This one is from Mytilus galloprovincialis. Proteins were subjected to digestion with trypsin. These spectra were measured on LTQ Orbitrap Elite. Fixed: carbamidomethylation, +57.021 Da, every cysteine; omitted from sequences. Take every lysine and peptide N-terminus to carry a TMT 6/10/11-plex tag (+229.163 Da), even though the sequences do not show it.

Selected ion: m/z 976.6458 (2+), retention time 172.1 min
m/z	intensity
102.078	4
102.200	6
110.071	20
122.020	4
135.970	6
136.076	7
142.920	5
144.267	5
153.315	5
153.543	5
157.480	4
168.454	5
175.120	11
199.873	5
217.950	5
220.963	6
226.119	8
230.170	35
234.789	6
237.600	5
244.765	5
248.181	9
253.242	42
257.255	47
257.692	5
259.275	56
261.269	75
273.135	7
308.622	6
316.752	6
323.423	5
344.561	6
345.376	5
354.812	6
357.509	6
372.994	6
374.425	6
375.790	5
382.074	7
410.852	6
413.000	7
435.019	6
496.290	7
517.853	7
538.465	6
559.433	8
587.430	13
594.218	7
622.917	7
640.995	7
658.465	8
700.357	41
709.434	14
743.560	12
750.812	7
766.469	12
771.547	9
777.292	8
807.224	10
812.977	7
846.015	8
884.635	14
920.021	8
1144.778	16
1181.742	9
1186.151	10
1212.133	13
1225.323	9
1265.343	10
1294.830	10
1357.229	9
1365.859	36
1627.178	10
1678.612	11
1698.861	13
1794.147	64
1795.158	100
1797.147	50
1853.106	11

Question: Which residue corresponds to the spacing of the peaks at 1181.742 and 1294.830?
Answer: Peak-to-peak difference 113.088; matches leucine or isoleucine (L/I), residue mass 113.084.

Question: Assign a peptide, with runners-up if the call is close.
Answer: {"KAIIIFVPVPQLR": 0.99}

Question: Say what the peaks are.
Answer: 175.120 y1, 709.434 y6, 1181.742 y10, 1294.830 y11, 1365.859 y12, 587.430 b1, 658.465 b2, 771.547 b3, 884.635 b4, 1144.778 b6, 496.290 y4-NH3, 559.433 a1, 743.560 a3, 230.170 tag ion

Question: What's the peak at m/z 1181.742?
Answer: Assignment for m/z 1181.742: y10, i.e. the last 10 residues (IIFVPVPQLR), charge 1+.

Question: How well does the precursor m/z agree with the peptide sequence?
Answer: The error is +0.9 ppm, given a calculated m/z of 976.6449.